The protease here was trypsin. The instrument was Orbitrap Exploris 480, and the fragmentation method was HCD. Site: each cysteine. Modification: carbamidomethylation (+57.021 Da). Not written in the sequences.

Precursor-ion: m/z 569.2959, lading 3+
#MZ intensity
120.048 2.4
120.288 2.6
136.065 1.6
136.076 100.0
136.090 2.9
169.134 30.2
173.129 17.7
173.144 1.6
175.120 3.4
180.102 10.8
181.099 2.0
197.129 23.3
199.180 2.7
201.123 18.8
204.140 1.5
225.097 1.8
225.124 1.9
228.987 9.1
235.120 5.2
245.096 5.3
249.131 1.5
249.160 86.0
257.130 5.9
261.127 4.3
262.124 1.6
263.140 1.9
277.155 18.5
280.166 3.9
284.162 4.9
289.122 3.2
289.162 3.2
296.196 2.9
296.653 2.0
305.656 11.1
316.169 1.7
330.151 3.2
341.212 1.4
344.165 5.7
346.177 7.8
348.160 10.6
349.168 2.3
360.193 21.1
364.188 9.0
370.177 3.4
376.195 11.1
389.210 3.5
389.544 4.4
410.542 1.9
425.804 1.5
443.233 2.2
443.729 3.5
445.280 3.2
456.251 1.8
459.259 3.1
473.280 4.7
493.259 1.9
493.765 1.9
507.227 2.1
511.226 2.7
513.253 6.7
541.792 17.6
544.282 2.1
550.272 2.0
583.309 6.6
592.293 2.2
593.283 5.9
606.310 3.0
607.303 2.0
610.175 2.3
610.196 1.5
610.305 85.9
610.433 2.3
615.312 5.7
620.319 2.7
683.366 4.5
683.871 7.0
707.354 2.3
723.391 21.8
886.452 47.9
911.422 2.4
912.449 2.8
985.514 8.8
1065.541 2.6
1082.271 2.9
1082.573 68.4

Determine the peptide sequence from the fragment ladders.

The neutral mass is 1704.866 Da for the 3+ precursor at m/z 569.2959.

y fragments, read from the C-terminus, starting with one water and one proton (19.018):
y1 175.120: +156.102 = R
y ion 289.162: +114.042 = tentatively N, or G + G
y ion 376.195: +87.033 = S
y ion 513.253: +137.058 = H
y ion 610.305: +97.052 = P
y ion 723.391: +113.086 = L/I
y ion 886.452: +163.061 = Y
y ion 985.514: +99.062 = V
y ion 1082.573: +97.059 = P
Last y -> MH+ (whole peptide): 623.30 = an open gap

Stepping through the b ions from the N-terminus, beginning from a proton (1.007):
b2 277.155: +276.148 = a gap that could be L/I + Y
b3 364.188: +87.033 = S

Given the precursor mass, the b ion at 364.188 and the y ion at 1082.573 break bonds that are 260.12 apart: a gap that could be L/I + M(+15.99), or P + Y

These steps get as far as [276.148 Da]S[260.12 Da]PVYLPHS[114.042 Da]R, leaving the gaps open. I and L are not distinguished.

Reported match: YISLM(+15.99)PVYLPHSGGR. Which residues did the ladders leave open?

YI weighs 276.147, for the gap of 276.148.
LM(+15.99) weighs 260.119, for the gap of 260.12.
GG weighs 114.043, for the gap of 114.042.
Total: 1704.866 Da calculated, 1704.866 Da from the precursor.

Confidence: 99%
Explained peaks: Imm-Y at 136.076, int PV-CO at 169.134, int IS-CO at 173.129, y1 at 175.120, int PV at 197.129, int IS at 201.123, int HS at 225.097, int PH at 235.120, int M(+15.99)P at 245.096, a2 at 249.160, y5²⁺ at 257.130, int LM(+15.99) at 261.127, int VY at 263.140, b2 at 277.155, y3 at 289.162, y6-H2O²⁺ at 296.653, y6²⁺ at 305.656, int SLM(+15.99)-H2O at 330.151, int M(+15.99)PV at 344.165, b3-H2O at 346.177, int SLM(+15.99) at 348.160, int PVY at 360.193, b3 at 364.188, y4 at 376.195, y8²⁺ at 443.729, b4-H2O at 459.259, int PVYL at 473.280, y9²⁺ at 493.259, int M(+15.99)PVY at 507.227, y5 at 513.253, y10²⁺ at 541.792, y11-CH4SO²⁺ at 583.309, y6-H2O at 592.293, y6-NH3 at 593.283, y11-H2O²⁺ at 606.310, y6 at 610.305, y11²⁺ at 615.312, y7 at 723.391, y8 at 886.452, y9 at 985.514, y10-NH3 at 1065.541, y10 at 1082.573